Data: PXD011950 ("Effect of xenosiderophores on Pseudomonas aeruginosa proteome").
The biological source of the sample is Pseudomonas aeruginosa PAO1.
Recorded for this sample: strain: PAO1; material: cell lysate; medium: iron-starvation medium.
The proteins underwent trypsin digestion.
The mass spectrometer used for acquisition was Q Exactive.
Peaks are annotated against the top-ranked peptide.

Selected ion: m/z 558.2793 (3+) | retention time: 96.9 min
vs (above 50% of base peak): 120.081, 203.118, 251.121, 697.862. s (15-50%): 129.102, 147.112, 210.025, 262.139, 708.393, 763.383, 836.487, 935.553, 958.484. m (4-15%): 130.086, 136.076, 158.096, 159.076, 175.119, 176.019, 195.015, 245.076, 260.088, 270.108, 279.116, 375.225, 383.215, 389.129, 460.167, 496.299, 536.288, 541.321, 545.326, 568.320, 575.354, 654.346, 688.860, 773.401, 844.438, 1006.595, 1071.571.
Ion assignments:
* 147.112 = y(1)
* 262.139 = y(2)
* 375.225 = y(3)
* 545.326 = y(5)
* 708.393 = y(6)
* 836.487 = y(7)
* 935.553 = y(8)
* 1006.595 = y(9)
* 568.320 = y(10)^2
* 654.346 = y(12)^2
* 697.862 = y(13)^2
* 763.383 = y(14)^2
* 279.116 = b(2)
* 129.102 = y(1)-18
* 130.086 = y(1)-17
* 688.860 = y(13)-18^2
* 251.121 = a(2)
* 245.076 = DE internal
* 260.088 = SGD internal
* 389.129 = SGDE internal
* 120.081 = immonium F
* 136.076 = immonium Y
Rank 1: FMSGDEAVKYGLIDK (confidence 99%)
Mods: none | Formula: C75H117N17O24S | Calculated mass: 1671.8178 Da | Precursor mass error: -1.0 ppm | Matched intensity: 63% | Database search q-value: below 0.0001 | Taxon: Pseudomonas aeruginosa | Precursor neutral mass: 1671.816 Da
Probably mixed in: ASEMAILNANYIAHR, 3+, precursor 558.62. Ions: b(2) 159.076, y(1) 175.119, y(3) 383.215, y(4) 496.299, y(6) 773.401, y(7) 844.438, y(8) 958.484, y(9) 1071.571